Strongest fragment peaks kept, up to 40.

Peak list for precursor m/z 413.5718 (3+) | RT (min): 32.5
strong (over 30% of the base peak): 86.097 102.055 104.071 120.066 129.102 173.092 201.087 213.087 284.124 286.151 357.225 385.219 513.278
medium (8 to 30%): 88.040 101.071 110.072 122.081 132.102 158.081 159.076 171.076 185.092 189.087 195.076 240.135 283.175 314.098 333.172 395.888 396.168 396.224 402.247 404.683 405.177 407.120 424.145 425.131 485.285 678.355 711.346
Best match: KEYKEKLLST
Conf.: 60%
Precursor neutral mass: 1237.694 Da
Fragment assignments:
- imm(L/I), 86.097
- y1-H2O, 102.055
- y1, 120.066
- y2-H2O, 189.087
- b2-H2O, 240.135
- b5, 678.355

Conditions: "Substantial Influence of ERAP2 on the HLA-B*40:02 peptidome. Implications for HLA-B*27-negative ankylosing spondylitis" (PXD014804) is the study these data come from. The sample under study is from Homo sapiens. The spectra come from peptides that were not subjected to protease digestion. Spectra were acquired by HCD fragmentation; the instrument was Q Exactive.